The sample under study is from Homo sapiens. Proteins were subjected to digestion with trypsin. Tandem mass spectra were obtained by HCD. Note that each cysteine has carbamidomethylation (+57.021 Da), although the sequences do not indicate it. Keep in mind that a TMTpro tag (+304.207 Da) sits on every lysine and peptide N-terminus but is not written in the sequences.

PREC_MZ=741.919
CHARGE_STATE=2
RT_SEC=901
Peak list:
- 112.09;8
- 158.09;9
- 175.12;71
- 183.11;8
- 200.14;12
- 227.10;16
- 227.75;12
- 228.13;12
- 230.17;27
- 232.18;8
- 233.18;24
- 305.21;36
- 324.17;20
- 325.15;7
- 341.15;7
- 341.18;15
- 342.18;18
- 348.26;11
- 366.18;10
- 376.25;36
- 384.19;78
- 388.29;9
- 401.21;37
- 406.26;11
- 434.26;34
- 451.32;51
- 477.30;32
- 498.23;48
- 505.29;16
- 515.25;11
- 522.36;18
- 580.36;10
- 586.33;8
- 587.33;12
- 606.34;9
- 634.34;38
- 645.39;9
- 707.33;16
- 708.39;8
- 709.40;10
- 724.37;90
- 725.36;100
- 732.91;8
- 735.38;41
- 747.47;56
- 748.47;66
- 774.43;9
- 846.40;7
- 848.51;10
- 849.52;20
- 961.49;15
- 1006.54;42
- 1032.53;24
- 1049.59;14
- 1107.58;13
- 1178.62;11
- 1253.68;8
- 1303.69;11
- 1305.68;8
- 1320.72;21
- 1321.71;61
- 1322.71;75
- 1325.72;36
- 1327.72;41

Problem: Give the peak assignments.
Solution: whole tag at 305.21 | a1 at 348.26 | b1 at 376.25 | y1 at 451.32 | b2 at 477.30 | y2 at 580.36 | b4 at 645.39 | y3 at 709.40 | p-H2O(2+) at 732.91 | b5 at 774.43 | y6 at 1006.54 | b7 at 1032.53 | y7 at 1107.58

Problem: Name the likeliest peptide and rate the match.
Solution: ATPAEEEK (high, 99%)